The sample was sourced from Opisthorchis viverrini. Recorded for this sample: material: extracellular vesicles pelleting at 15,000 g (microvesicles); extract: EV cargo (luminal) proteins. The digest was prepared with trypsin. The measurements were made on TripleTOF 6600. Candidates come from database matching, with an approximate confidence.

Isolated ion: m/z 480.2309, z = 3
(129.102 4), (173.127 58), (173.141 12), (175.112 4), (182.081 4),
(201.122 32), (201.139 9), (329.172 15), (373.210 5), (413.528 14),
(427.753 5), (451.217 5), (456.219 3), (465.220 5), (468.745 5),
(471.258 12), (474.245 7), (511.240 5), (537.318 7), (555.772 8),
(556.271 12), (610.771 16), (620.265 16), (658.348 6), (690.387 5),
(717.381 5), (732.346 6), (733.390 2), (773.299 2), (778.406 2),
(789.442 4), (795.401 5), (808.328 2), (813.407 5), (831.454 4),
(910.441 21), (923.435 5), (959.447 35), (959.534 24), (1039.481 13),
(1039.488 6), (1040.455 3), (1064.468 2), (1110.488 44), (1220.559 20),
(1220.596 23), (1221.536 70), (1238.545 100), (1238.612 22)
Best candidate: SLQAEDEEAYKR
Probability correct: 95%
Modifications: none
Formula: C60H95N17O24
Share of listed intensity explained: 58%
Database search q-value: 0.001
Precursor neutral mass: 1437.671 Da
Assigned peaks: 537.318 (y4), 795.401 (y6), 910.441 (y7), 1039.481 (y8), 1110.488 (y9), 1238.545 (y10), 413.528 (y10+++), 201.122 (b2), 511.240 (y8-H2O++), 1220.559 (y10-H2O), 1221.536 (y10-NH3), 610.771 (y10-H2O++), 173.127 (a2)